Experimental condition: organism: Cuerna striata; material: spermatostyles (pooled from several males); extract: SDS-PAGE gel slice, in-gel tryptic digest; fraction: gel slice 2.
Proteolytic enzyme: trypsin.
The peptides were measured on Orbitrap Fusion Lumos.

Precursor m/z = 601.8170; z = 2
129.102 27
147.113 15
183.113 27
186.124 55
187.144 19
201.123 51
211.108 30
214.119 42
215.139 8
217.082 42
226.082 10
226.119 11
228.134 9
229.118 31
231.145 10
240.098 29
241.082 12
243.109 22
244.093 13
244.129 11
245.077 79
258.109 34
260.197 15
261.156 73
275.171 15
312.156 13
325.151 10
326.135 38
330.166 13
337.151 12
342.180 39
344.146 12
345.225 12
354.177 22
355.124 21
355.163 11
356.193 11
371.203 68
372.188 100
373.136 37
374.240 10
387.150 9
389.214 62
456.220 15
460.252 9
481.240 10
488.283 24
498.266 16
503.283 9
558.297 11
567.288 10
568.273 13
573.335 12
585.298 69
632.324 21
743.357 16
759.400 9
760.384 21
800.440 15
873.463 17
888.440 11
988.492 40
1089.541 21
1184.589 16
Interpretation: LTDLQEEVAGK
Match probability: 99%
Calculated mass: 1201.6190 Da; Matched intensity: 22%; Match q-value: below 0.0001; Neutral mass: 1201.619 Da
Ion assignments:
mz,ion
186.124,y2-H2O
988.492,y9
129.102,y1-H2O
1089.541,y10
760.384,y7
632.324,y6
187.144,a2
873.463,y8
743.357,y7-NH3
147.113,y1
275.171,y3
330.166,b3
312.156,b3-H2O
374.240,y4
387.150,internal QEE
228.134,internal VAG
503.283,y5
215.139,b2